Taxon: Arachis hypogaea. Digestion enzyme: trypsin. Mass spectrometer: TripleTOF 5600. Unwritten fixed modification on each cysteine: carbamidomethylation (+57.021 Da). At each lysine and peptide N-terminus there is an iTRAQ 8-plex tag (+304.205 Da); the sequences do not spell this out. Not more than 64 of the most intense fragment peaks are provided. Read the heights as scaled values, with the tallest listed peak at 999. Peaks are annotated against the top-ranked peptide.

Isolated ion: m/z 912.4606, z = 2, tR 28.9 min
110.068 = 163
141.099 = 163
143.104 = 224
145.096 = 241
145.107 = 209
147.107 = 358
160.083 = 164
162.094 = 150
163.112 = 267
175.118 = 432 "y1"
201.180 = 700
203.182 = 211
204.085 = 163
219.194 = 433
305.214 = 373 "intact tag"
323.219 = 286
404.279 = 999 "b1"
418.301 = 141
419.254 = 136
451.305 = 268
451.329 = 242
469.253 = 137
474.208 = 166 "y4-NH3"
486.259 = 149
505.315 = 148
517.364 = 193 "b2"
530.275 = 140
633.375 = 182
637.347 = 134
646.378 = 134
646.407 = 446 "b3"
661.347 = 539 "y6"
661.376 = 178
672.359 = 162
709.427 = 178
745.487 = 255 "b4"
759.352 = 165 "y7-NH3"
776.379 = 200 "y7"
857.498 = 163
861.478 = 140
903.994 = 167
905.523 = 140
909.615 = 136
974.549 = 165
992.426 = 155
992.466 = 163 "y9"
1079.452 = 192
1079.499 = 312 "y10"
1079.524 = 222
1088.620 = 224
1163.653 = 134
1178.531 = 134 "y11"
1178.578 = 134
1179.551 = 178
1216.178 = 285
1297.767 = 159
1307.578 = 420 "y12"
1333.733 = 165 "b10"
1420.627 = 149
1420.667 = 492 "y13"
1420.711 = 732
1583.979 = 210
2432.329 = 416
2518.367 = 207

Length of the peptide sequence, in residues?
The peptide has 14 residues.

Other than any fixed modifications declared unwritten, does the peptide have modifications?
The answer is no.

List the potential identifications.
VLEVSSEDAVNMAR
Chance of being right: 0.99
Lower-ranked matches: none

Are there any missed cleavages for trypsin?
No missed cleavages.

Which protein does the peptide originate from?
Cysteine synthase (Ahy_B04g072149, A0A444ZMJ6), residues 302 to 315 (other genes whose proteins hold it: 1).

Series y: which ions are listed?
y1, y6, y7, y9, y10, y11, y12 and y13.

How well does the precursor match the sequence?
Computed m/z 912.4774, giving -18.4 ppm error.